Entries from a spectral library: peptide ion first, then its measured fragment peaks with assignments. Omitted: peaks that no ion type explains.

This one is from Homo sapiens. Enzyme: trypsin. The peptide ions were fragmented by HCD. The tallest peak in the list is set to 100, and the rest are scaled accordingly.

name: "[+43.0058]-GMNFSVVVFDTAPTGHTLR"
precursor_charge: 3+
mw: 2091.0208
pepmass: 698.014
peakList:
- {mass: 110.071, ab: 5.91, annotation: "imm. H"}
- {mass: 120.081, ab: 33.11, annotation: "imm. F"}
- {mass: 175.119, ab: 10.02, annotation: "y_1"}
- {mass: 204.080, ab: 8.92, annotation: "a_2"}
- {mass: 232.075, ab: 59.67, annotation: "b_2"}
- {mass: 268.165, ab: 10.20, annotation: "int SVV-H2O"}
- {mass: 286.176, ab: 19.84, annotation: "int SVV"}
- {mass: 346.118, ab: 23.97, annotation: "b_3"}
- {mass: 385.246, ab: 7.45, annotation: "int SVVV"}
- {mass: 448.220, ab: 4.81, annotation: "int NFSV"}
- {mass: 465.193, ab: 6.62, annotation: "a_4"}
- {mass: 493.186, ab: 8.33, annotation: "b_4"}
- {mass: 583.333, ab: 6.73, annotation: "y_5"}
- {mass: 781.432, ab: 100.00, annotation: "y_7"}
- {mass: 852.469, ab: 20.53, annotation: "y_8"}
- {mass: 953.518, ab: 22.95, annotation: "y_9"}
- {mass: 1068.543, ab: 28.88, annotation: "y_10"}
- {mass: 1215.609, ab: 35.21, annotation: "y_11"}
- {mass: 1314.680, ab: 20.32, annotation: "y_12"}
- {mass: 1413.755, ab: 5.98, annotation: "y_13"}
Posterior probability: 99%